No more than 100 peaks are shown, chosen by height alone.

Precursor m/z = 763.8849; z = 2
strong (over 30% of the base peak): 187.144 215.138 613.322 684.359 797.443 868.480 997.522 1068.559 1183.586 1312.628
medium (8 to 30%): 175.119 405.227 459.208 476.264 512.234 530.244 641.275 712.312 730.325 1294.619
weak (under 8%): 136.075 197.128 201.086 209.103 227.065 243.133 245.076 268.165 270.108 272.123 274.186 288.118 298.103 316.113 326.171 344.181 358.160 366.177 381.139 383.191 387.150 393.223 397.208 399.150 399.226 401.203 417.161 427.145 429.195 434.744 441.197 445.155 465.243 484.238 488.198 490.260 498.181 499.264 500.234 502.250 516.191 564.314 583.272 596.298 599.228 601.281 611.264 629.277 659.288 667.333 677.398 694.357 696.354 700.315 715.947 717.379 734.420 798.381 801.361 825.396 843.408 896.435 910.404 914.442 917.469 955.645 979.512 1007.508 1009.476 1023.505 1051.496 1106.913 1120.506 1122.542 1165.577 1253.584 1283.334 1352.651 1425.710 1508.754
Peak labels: 175.119 is y1 +R, 274.186 is y2 +V, 405.227 is y3 +M, 476.264 is y4 +A, 613.322 is y5 +H, 684.359 is y6 +A, 797.443 is y7 +L, 399.226 is y7(2+), 868.480 is y8 +A, 434.744 is y8(2+), 997.522 is y9 +E, 499.264 is y9(2+), 1068.559 is y10 +A, 1183.586 is y11 +D, 1312.628 is y12 +E, 1425.710 is y13 +L, 215.138 is b2 +TL, 344.181 is b3 +E, 459.208 is b4 +D, 530.244 is b5 +A, 659.288 is b6 +E, 730.325 is b7 +A, 843.408 is b8 +L, 914.442 is b9 +A, 1051.496 is b10 +H, 1122.542 is b11 +A, 1253.584 is b12 +M, 1352.651 is b13 +V, 596.298 is y5-NH3, 667.333 is y6-NH3, 979.512 is y9-H2O, 490.260 is y9-H2O(2+), 1165.577 is y11-H2O, 1294.619 is y12-H2O, 197.128 is b2-H2O, 326.171 is b3-H2O, 441.197 is b4-H2O, 512.234 is b5-H2O, 641.275 is b6-H2O, 712.312 is b7-H2O, 825.396 is b8-H2O, 896.435 is b9-H2O, 187.144 is a2, 502.250 is a5, 1023.505 is a10, 201.086 is int AE, 209.103 is int AH, 227.065 is int ED-H2O, 243.133 is int LE, 245.076 is int ED, 272.123 is int AEA, 298.103 is int EDA-H2O, 316.113 is int EDA, 358.160 is int LED, 387.150 is int DAEA, 393.223 is int ALAH, 429.195 is int LEDA, 445.155 is int EDAE
Shortlist: {"TLEDAEALAHAMVR": 0.99}
Modified residues: none | Calculated mass: 1525.7559 Da | Precursor mass error: -0.4 ppm | Explained intensity: 90% | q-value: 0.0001 | Taxon: Staphylococcus aureus

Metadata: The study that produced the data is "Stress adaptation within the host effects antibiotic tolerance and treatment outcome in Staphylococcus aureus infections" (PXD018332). Source organism: Staphylococcus aureus. Conditions of this sample: extract: insoluble protein fraction, trypsin digest. The protein sample was treated with trypsin for digestion. Instrument = Q Exactive.